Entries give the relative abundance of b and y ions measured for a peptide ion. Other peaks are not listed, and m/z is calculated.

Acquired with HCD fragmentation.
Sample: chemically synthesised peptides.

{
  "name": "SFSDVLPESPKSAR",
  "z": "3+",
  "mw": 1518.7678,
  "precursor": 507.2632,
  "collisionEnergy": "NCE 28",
  "mass": [175.119, 235.108, 279.672, 322.140, 323.188, 333.188, 436.235, 437.167, 492.777, 536.235, 542.311, 558.336, 599.825, 643.341, 645.368, 716.875, 774.410, 871.463, 984.547],
  "relInt": [2, 34, 2, 4, 5, 1, 100, 4, 48, 1, 15, 7, 17, 90, 8, 1, 4, 69, 4],
  "annotation": ["y1", "b2", "y5^2", "b3", "y6^2", "y3", "y8^2", "b4", "y9^2", "b5", "y10^2", "y5", "y11^2", "y12^2", "y6", "y13^2", "y7", "y8", "y9"]
}

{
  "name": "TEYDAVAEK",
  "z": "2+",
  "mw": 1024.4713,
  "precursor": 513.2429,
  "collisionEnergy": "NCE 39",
  "mass": [147.113, 231.098, 276.155, 347.193, 446.261, 517.298, 580.225, 632.325, 795.388, 924.431],
  "relInt": [40, 72, 31, 100, 25, 34, 2, 30, 34, 4],
  "annotation": ["y1", "b2", "y2", "y3", "y4", "y5", "b5", "y6", "y7", "y8"]
}

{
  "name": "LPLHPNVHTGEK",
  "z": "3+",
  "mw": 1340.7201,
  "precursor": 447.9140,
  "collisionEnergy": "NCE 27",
  "mass": [147.113, 211.144, 286.145, 324.228, 333.177, 336.695, 434.225, 441.227, 454.759, 461.287, 509.757, 566.299, 571.283, 598.315, 614.825, 670.352, 672.383, 771.451, 784.395, 881.448, 1018.506],
  "relInt": [7, 12, 3, 1, 3, 1, 10, 38, 2, 4, 54, 18, 12, 4, 100, 3, 1, 2, 4, 49, 2],
  "annotation": ["y1", "b2", "y5^2", "b3", "y3", "b6^2", "y4", "y8^2", "b8^2", "b4", "y9^2", "y10^2", "y5", "b11^2", "y11^2", "y6", "b6", "b7", "y7", "y8", "y9"]
}

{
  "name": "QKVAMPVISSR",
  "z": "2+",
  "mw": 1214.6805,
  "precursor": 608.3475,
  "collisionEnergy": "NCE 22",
  "mass": [175.119, 257.161, 349.183, 356.229, 427.266, 462.267, 544.318, 558.307, 658.388, 789.429, 860.466, 959.534],
  "relInt": [6, 9, 7, 33, 7, 7, 8, 10, 100, 27, 64, 67],
  "annotation": ["y1", "b2", "y3", "b3", "b4", "y4", "y10^2", "b5", "y6", "y7", "y8", "y9"]
}

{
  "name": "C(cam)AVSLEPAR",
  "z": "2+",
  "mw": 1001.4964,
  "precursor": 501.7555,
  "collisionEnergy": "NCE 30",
  "mass": [175.119, 232.075, 331.143, 343.209, 418.175, 472.251, 585.336, 672.367, 771.436, 842.473],
  "relInt": [13, 66, 33, 29, 3, 17, 21, 100, 74, 11],
  "annotation": ["y1", "b2", "b3", "y3", "b4", "y4", "y5", "y6", "y7", "y8"]
}

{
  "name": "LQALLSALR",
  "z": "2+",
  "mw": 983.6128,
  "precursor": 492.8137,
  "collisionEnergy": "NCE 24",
  "mass": [175.119, 242.150, 288.203, 313.187, 359.240, 426.271, 436.272, 446.272, 539.355, 559.356, 672.440, 743.477, 871.536],
  "relInt": [2, 61, 1, 27, 4, 9, 7, 22, 3, 28, 23, 100, 3],
  "annotation": ["y1", "b2", "y2", "b3", "y3", "b4", "y8^2", "y4", "b5", "y5", "y6", "y7", "y8"]
}

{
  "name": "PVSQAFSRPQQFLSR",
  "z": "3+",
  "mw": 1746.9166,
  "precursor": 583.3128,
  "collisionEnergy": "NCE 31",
  "mass": [175.119, 197.128, 284.160, 483.256, 559.807, 633.341, 668.860, 732.889, 776.405, 825.939, 875.473],
  "relInt": [2, 10, 3, 1, 3, 10, 14, 10, 100, 21, 3],
  "annotation": ["y1", "b2", "b3", "b5", "y9^2", "y10^2", "y11^2", "y12^2", "y13^2", "y14^2", "y7"]
}

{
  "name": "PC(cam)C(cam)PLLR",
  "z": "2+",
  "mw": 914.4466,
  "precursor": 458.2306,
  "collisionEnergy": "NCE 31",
  "mass": [175.119, 258.091, 288.203, 329.689, 401.287, 409.704, 418.121, 498.340, 628.258, 658.370, 818.401],
  "relInt": [37, 38, 5, 4, 5, 8, 13, 66, 3, 100, 100],
  "annotation": ["y1", "b2", "y2", "y5^2", "y3", "y6^2", "b3", "y4", "b5", "y5", "y6"]
}

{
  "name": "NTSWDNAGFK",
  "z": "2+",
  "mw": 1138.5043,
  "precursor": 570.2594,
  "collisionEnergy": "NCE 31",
  "mass": [147.113, 216.098, 294.181, 351.203, 419.198, 422.240, 536.283, 651.310, 837.389, 924.421, 1025.469],
  "relInt": [26, 58, 14, 25, 2, 19, 25, 55, 64, 100, 6],
  "annotation": ["y1", "b2", "y2", "y3", "y7^2", "y4", "y5", "y6", "y7", "y8", "y9"]
}

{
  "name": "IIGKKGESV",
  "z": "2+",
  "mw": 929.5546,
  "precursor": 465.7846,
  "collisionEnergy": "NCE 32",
  "mass": [118.086, 205.118, 227.175, 352.701, 409.243, 519.277, 647.372, 704.394, 726.451, 817.478],
  "relInt": [4, 6, 10, 6, 33, 19, 6, 100, 2, 25],
  "annotation": ["y1", "y2", "b2", "y7^2", "y8^2", "y5", "y6", "y7", "b7", "y8"]
}